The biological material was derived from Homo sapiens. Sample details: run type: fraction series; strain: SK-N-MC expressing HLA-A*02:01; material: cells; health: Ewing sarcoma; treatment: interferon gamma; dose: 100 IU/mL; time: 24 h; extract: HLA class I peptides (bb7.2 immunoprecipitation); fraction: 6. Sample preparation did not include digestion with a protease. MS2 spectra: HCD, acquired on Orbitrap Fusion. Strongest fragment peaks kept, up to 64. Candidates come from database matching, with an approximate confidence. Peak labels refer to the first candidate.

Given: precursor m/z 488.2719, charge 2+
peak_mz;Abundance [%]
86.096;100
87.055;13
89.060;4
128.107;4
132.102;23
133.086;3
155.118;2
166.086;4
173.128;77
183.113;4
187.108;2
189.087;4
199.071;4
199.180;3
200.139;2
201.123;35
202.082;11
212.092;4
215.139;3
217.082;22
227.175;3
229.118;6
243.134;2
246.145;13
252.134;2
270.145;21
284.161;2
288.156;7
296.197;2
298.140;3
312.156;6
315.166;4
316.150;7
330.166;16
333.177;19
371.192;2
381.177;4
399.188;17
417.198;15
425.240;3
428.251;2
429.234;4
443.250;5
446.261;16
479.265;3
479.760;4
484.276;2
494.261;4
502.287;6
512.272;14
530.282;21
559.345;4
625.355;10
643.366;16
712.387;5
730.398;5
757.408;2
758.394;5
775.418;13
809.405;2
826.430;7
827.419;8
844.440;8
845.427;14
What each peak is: y1 +I at 132.10; y2 +N at 246.15; y3 +S at 333.18; y4 +L at 446.26; y5 +I at 559.35; y7 +SE at 775.42; b2 +SL at 201.12; b3 +S at 288.16; b4 +E at 417.20; b5 +I at 530.28; b6 +L at 643.37; b7 +S at 730.40; b8 +N at 844.44; y2-NH3 at 229.12; y3-H2O at 315.17; y3-NH3 at 316.15; y4-H2O at 428.25; y4-NH3 at 429.23; y7-H2O at 757.41; y7-NH3 at 758.39; b2-H2O at 183.11; b3-H2O at 270.15; b4-H2O at 399.19; b5-H2O at 512.27; b6-H2O at 625.36; b7-H2O at 712.39; b8-H2O at 826.43; b8-NH3 at 827.42; a2 at 173.13; a5 at 502.29; parent-H2O 2+ at 479.27; parent-NH3 2+ at 479.76; SE-CO internal at 189.09; SE-H2O internal at 199.07; IL-CO internal at 199.18; SN internal at 202.08; EI-CO internal at 215.14; SE internal at 217.08; IL internal at 227.18; EI internal at 243.13; LSE-H2O internal at 312.16; LSE internal at 330.17; LSEI internal at 443.25; imm. L/I at 86.10; imm. N at 87.06
Sequences that fit: {"SLSEILSNI": "99%"}
Monoisotopic mass: 974.5284 Da
Mass error: +0.8 ppm
Matched intensity: 90%
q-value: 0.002
Protein: Enhancer of polycomb homolog 2 (EPC2, Q52LR7)
Protein's organism: Homo sapiens
Neutral mass: 974.529 Da